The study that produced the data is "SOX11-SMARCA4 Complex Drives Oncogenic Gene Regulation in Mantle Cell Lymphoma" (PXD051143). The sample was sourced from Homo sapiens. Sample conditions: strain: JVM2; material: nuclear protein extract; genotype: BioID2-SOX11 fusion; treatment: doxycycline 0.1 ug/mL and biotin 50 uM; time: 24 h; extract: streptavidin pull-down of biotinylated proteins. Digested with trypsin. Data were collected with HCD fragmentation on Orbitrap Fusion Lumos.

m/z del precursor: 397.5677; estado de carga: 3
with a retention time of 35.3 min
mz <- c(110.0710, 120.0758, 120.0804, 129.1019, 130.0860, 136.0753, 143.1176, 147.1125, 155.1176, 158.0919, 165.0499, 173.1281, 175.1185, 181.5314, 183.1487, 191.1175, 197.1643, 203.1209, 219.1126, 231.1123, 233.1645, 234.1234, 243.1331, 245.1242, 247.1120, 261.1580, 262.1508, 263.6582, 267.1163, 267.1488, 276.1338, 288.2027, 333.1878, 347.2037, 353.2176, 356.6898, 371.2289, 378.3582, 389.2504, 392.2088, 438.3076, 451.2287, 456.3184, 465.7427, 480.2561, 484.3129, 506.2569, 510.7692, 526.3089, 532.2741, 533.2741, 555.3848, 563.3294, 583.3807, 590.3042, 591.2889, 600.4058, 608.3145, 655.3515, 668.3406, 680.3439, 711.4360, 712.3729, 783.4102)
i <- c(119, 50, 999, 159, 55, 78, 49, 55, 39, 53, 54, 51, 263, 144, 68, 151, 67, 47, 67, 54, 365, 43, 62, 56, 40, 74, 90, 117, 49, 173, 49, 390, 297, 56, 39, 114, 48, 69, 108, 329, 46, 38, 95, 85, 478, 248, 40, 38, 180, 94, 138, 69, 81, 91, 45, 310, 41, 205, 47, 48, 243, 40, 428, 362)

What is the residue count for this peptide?
10 residues.

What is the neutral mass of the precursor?
1189.681 Da, where the mass equals 3 times (m/z − 1.00728).

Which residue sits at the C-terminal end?
Arginine, i.e. R.

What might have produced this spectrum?
* KIEIVQFASR	99%

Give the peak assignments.
ion	m/z
Imm-F	120.0804
y1-NH3	158.0919
y1	175.1185
y2-NH3	245.1242
y2	262.1508
y3	333.1878
b3-H2O	353.2176
b3	371.2289
a4	456.3184
y4	480.2561
b4	484.3129
a5	555.3848
b5	583.3807
y5-H2O	590.3042
y5-NH3	591.2889
y5	608.3145
b6	711.4360
Likely interfering peptide: LFFAGEHTIR (3+), giving b2 261.1580, y2 288.2027, y3 389.2504, y4 526.3089, y5 655.3515, y6 712.3729, y7 783.4102